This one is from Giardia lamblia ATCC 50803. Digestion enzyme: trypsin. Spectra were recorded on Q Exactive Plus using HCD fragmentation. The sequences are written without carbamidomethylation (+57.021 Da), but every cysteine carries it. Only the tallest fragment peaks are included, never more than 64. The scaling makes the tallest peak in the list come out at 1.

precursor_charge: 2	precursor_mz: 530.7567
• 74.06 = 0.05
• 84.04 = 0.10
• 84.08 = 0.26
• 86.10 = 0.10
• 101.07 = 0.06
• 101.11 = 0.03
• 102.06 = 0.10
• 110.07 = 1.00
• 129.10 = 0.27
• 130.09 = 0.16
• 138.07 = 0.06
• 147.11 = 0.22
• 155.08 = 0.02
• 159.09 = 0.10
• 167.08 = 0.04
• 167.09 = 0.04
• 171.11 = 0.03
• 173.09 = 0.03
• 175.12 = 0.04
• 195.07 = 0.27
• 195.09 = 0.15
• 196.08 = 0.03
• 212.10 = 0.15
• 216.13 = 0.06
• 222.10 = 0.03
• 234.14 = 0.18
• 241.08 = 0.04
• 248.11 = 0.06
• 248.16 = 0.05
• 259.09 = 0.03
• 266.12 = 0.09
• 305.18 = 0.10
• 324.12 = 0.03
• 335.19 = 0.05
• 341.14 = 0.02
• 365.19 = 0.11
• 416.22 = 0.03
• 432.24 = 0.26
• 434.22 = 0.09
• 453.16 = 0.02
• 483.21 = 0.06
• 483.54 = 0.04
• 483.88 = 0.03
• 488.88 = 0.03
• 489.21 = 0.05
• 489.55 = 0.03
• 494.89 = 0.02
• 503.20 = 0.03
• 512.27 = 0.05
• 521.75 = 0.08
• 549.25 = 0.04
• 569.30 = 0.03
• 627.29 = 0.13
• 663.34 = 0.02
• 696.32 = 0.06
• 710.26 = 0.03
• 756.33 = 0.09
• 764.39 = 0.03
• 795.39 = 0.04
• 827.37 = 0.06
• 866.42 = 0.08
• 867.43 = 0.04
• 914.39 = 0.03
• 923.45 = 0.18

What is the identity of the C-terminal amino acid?
K, lysine.

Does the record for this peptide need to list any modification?
No modifications to list.

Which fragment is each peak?
- immonium E-H2O, 84.04
- immonium K-NH3, 84.08
- immonium K, 101.11
- immonium E, 102.06
- immonium H, 110.07
- y1-H2O, 129.10
- y1-NH3, 130.09
- y1, 147.11
- a2, 167.09
- internal AV, 171.11
- b2, 195.09
- y2-H2O, 216.13
- y2, 234.14
- b3-H2O, 248.11
- b3, 266.12
- y3, 305.18
- b4, 365.19
- y4-H2O, 416.22
- y4, 434.22
- prec-H2O^2, 521.75
- y5, 549.25
- b6, 627.29
- y6, 696.32
- b7, 756.33
- y7, 795.39
- b8, 827.37
- y8, 866.42
- b9, 914.39
- y9, 923.45

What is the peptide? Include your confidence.
1) HGAVFDEASK: almost certain

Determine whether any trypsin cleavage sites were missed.
Zero.

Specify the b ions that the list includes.
b2, b3, b4, b6, b7, b8 and b9.

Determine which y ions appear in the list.
y1, y2, y3, y4, y5, y6, y7, y8 and y9.